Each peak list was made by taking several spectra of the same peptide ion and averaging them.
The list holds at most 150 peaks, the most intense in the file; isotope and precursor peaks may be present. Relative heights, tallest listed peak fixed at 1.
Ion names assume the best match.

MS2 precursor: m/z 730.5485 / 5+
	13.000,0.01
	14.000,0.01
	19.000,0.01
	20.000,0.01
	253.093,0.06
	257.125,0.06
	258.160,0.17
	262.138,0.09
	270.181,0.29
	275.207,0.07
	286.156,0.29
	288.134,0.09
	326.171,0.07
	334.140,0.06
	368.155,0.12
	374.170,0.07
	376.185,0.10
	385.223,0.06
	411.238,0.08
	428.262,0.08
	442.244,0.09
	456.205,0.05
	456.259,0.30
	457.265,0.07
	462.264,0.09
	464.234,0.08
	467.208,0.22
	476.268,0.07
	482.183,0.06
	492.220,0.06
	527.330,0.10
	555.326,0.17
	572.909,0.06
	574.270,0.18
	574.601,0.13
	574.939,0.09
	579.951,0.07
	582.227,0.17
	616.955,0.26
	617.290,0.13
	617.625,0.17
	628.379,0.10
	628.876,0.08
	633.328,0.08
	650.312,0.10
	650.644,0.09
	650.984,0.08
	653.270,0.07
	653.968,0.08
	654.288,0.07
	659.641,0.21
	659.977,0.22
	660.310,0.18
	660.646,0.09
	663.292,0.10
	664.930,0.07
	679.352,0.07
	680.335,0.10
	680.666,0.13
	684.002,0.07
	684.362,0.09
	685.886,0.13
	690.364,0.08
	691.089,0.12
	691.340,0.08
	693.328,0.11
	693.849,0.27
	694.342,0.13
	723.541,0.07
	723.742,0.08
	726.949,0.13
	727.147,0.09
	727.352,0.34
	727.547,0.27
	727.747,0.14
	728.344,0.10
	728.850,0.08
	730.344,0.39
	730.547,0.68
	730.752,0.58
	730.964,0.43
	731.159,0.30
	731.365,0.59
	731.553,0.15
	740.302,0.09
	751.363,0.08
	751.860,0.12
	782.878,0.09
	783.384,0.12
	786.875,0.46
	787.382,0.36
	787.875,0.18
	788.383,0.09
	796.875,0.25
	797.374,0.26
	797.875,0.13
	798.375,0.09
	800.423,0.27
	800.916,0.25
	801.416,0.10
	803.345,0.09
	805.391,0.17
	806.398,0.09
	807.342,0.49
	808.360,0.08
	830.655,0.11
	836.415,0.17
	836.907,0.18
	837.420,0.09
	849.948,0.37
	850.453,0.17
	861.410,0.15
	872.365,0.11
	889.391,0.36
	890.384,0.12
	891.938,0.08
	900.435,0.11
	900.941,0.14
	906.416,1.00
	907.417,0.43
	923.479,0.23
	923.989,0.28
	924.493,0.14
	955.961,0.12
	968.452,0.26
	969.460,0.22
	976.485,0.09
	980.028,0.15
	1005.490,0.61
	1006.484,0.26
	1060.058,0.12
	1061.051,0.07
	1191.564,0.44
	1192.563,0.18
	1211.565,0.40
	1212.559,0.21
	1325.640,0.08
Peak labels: 262.138 is y2 +DK; 376.185 is y3 +N; 663.292 is y6 +ASE; 889.391 is y8 +PE; 693.849 is y12^2; 751.363 is y13^2 +D; 786.875 is y14^2 +A; 836.415 is y15^2 +V; 900.435 is y16^2 +Q; 467.208 is b4; 582.227 is b5 +D; 653.270 is b6 +A; 740.302 is b7 +S; 728.344 is b13^2; 796.875 is b14^2 +H; 861.410 is b15^2 +Q[Deamidated]; 872.365 is y8-NH3; 891.938 is y16-NH3^2; 955.961 is y17-NH3^2; 726.949 is precursor-H2O^5; 727.147 is precursor-NH3^5; 730.547 is precursor^5; 385.223 is int. LRD; 462.264 is int. RPAH; 694.342 is y12^2 isotope; 727.352 is precursor-NH3^5 isotope; 727.547 is precursor-NH3^5 2nd isotope; 727.747 is precursor-NH3^5 3rd isotope; 728.850 is b13^2 isotope; 730.752 is precursor^5 isotope; 730.964 is precursor^5 2nd isotope; 731.159 is precursor^5 3rd isotope; 751.860 is y13^2 isotope; 787.382 is y14^2 isotope; 787.875 is y14^2 2nd isotope; 788.383 is y14^2 3rd isotope; 797.374 is b14^2 isotope; 797.875 is b14^2 2nd isotope; 798.375 is b14^2 3rd isotope; 836.907 is y15^2 isotope; 837.420 is y15^2 2nd isotope; 890.384 is y8 isotope; 900.941 is y16^2 isotope
Match: Q[Gln->pyro-Glu]AFHDASFMLRPAHQ[Deamidated]QQVADILRDPEASENDK
Reliability: 0.70
Alternatives: Q[Gln->pyro-Glu]AFHDASFMLRPAHQQ[Deamidated]QVADILRDPEASENDK (prob. 0.20); Q[Gln->pyro-Glu]AFHDASFMLRPAHQQQ[Deamidated]VADILRDPEASENDK (prob. 0.10)
Too few site-determining ions to place the modification firmly.

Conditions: Sample source (organism): Escherichia coli. Precursors were fragmented using HCD.